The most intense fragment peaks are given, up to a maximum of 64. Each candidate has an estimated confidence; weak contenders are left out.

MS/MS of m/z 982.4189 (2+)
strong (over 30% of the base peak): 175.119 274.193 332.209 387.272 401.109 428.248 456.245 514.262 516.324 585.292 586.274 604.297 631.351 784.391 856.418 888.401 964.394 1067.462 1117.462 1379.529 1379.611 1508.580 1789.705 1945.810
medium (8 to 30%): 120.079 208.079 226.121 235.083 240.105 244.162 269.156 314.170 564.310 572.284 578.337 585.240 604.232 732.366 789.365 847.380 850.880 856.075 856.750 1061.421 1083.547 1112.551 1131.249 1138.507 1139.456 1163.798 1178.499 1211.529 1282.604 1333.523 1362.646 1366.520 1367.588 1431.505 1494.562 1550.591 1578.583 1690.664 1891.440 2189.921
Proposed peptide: ELAAAEFDGYC[Trioxidation]DDELVR
Probability: 0.85
Other candidates: none of these (0.15)
Modified residues: trioxidation on C11
Elemental formula: C82H122N20O34S
Monoisotopic mass: 1962.8153 Da
Precursor error: +4.0 ppm
Order not fixed by the main ion series: E1-A3, G9-Y10, C11-D12
What each peak is:
- imm. F, 120.079
- y1+, 175.119
- b3+, 314.170
- y3+, 387.272
- a5+, 428.248
- b5+, 456.245
- y4+, 516.324
- b6+, 585.292
- y5+, 631.351
- b7+, 732.366
- b8+, 847.380
- b10+, 1067.462
- y9+, 1117.462
- y11+, 1379.529
- y12+, 1508.580
- b15+, 1690.664
- b16+, 1789.705

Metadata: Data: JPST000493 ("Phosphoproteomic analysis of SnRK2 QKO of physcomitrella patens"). Conditions of this sample: organism: Physcomitrella patens. Digestion: trypsin. These spectra were measured on TripleTOF 5600.